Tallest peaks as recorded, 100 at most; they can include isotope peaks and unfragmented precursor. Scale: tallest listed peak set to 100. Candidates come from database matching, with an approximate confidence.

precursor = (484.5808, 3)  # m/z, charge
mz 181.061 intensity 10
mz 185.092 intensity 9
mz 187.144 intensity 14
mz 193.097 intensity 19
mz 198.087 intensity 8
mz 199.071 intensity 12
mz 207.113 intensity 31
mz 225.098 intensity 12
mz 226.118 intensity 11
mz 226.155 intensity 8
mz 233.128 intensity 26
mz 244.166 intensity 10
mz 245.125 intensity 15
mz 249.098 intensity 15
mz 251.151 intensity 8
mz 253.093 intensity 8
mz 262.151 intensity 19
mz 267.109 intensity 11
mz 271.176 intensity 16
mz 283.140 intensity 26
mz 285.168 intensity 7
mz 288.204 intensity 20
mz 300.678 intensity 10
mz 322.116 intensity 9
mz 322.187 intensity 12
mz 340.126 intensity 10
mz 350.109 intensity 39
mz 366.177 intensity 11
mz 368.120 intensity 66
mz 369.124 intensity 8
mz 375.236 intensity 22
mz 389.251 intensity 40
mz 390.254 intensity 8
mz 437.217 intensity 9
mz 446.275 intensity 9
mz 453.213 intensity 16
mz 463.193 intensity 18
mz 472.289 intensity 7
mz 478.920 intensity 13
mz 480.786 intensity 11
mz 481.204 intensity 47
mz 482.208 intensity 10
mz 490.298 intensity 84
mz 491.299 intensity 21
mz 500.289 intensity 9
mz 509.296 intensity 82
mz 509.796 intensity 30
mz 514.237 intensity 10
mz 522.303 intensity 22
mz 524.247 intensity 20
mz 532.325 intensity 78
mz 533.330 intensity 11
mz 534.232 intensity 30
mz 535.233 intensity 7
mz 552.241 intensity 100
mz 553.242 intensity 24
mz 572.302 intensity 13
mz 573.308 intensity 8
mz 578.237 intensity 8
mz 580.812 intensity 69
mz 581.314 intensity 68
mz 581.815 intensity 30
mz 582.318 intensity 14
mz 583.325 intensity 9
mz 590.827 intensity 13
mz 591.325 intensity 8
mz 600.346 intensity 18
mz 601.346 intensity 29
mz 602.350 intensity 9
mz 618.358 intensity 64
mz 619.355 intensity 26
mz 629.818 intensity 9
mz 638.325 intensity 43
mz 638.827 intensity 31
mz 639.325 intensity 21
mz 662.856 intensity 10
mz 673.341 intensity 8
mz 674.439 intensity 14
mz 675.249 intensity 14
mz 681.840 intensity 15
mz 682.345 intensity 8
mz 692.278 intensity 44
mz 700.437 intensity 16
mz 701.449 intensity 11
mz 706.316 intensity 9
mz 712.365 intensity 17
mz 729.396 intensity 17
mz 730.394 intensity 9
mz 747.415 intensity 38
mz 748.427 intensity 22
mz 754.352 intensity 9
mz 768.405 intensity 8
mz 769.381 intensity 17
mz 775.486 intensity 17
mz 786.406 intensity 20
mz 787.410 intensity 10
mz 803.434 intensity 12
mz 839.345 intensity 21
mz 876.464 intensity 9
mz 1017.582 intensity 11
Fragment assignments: 288.204 (y2), 389.251 (y3), 490.298 (y4), 618.358 (y5), 803.434 (y7), 368.120 (b3), 481.204 (b4), 552.241 (b5), 706.316 (b7), 271.176 (y2-NH3), 472.289 (y4-H2O), 600.346 (y5-H2O), 300.678 (y5-H2O^2), 729.396 (y6-NH3), 786.406 (y7-NH3), 350.109 (b3-H2O), 463.193 (b4-H2O), 534.232 (b5-H2O), 340.126 (a3), 453.213 (a4), 524.247 (a5), 226.118 (int(APG)), 283.140 (int(PGQ)), 322.187 (int(HLA)), 366.177 (int(N(deam)HL)), 437.217 (int(N(deam)HLA)), 369.124 (b3 isotope), 390.254 (y3 isotope), 482.208 (b4 isotope), 491.299 (y4 isotope), 535.233 (b5-H2O isotope), 553.242 (b5 isotope), 730.394 (y6-NH3 isotope), 787.410 (y7-NH3 isotope)
Interpretation: DN(deam)HLAPGQQTTLR
Estimated probability: 0.98
Next best: n/a
PTMs: deamidation on N2; Precursor mass error: +2.8 ppm; Backbone bonds with an ion: 9 of 12; Neutral mass: 1450.721 Da; Order not shown by the fragments: D1-H3, L12-R13

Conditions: Proteolytic enzyme: trypsin. Spectra were recorded on Q Exactive using HCD fragmentation.